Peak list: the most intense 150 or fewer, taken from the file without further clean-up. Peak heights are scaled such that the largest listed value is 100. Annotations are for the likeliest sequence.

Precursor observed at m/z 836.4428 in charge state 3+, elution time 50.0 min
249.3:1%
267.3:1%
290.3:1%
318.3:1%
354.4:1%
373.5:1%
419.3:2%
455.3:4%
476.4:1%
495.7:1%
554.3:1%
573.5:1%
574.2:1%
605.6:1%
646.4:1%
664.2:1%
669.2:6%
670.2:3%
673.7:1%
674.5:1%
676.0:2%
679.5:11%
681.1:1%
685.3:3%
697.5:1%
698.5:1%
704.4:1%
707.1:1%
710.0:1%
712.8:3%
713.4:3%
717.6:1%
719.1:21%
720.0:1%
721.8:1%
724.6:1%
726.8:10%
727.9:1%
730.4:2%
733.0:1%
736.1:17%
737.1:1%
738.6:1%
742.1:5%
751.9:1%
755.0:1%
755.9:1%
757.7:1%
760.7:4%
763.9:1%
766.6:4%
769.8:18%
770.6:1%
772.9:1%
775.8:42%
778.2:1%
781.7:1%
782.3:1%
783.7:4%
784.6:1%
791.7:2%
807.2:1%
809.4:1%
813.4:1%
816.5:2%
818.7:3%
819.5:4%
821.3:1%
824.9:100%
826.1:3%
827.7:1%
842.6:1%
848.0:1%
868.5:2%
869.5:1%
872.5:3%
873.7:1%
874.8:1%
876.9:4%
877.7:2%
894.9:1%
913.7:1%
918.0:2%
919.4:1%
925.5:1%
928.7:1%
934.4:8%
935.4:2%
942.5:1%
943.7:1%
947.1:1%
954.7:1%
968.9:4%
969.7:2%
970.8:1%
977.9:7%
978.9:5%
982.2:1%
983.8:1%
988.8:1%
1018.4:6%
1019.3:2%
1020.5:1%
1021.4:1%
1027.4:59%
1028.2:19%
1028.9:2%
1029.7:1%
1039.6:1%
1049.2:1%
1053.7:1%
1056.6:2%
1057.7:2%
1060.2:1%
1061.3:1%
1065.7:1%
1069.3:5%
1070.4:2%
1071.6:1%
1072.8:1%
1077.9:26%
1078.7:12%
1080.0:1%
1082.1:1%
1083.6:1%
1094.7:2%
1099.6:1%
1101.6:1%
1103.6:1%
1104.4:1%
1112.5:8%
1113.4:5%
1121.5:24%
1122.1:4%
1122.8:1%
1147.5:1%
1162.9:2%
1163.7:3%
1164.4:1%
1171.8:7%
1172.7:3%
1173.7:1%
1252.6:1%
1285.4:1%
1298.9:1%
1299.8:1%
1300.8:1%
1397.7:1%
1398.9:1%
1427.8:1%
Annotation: y4 at 455.3, y9 at 1056.6, b13^2 at 669.2, b14^2 +D at 726.8, b15^2 +N at 783.7, b18^2 +WDS at 977.9, b19^2 +V at 1027.4, b20^2 +T at 1077.9, b20^3 at 719.1, b21^2 +S at 1121.5, b22^2 +T at 1171.8, b22-H2O^3 or b22-NH3^3 at 775.8, b21-H2O^2 or b21-NH3^2 at 1112.5
Sequence: GSALGKQLNLKLLDNWDSVTSTF (0.99)
PTMs: none
Theoretical neutral mass: 2506.3068 Da
Explained intensity: 38%
Cleavages seen: 8 of 22
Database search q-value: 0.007

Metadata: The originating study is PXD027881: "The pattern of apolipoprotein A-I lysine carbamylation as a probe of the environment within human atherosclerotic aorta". Species of origin: Homo sapiens. The protease here was Glu-C. Mass spectrometer: Orbitrap Fusion Lumos. Fragmentation method: CID. Fragments were measured at unit resolution, so match them within 0.5 m/z.